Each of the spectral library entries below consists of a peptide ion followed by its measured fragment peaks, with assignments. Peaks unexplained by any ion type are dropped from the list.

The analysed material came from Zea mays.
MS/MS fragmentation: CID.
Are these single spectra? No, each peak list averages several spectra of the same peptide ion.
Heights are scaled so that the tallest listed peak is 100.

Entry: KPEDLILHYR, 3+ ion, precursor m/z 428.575
338.177 <31> = y2;
342.123 <29> = int(PED);
455.206 <32> = int(PEDL);
458.207 <19> = y3-NH3;
470.216 <16> = b4;
475.233 <83> = y3;
529.777 <11> = y8++;
555.308 <13> = a5;
566.275 <14> = b5-NH3;
567.271 <8> = b5-NH3 iso1;
568.286 <10> = int(PEDLI);
569.299 <12> = y9-H2O++;
571.286 <15> = y4-NH3;
578.303 <26> = y9++;
583.298 <42> = b5;
588.316 <100> = y4;
668.388 <12> = a6;
696.385 <22> = b6;
701.399 <63> = y5;
814.483 <35> = y6;
929.509 <49> = y7;
1041.532 <6> = y8-NH3;
1058.551 <43> = y8
Confidence: very high, 99%

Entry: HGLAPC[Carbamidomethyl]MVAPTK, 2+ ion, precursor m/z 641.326
290.155 <16> = b3-H2O;
308.167 <38> = b3;
327.197 <21> = y3-H2O;
345.206 <84> = y3;
379.202 <64> = b4;
416.241 <45> = y4;
636.283 <31> = b6;
646.349 <16> = y6;
767.323 <40> = b7;
838.382 <17> = a8;
866.388 <60> = b8;
903.431 <92> = y8;
909.427 <16> = a9;
937.425 <100> = b9;
974.466 <57> = y9;
1087.543 <27> = y10;
1135.529 <7> = b11;
1144.570 <46> = y11
Confidence: very high, 99%

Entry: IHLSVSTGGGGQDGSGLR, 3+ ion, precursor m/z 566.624
386.678 <16> = y8-NH3++;
451.259 <16> = b4;
489.270 <60> = y5;
532.316 <22> = b5-H2O;
550.325 <17> = b5;
586.283 <10> = y6-H2O;
604.294 <100> = y6;
619.349 <17> = b6-H2O;
637.357 <25> = b6;
715.331 <19> = y7-NH3;
720.392 <24> = b7-H2O;
732.353 <39> = y7;
738.404 <12> = b7;
772.346 <11> = y8-NH3;
789.372 <21> = y8;
795.423 <15> = b8;
846.393 <20> = y9;
852.443 <20> = b9;
909.467 <17> = b10;
960.436 <24> = y11;
966.486 <13> = b11
Confidence: very high, 98%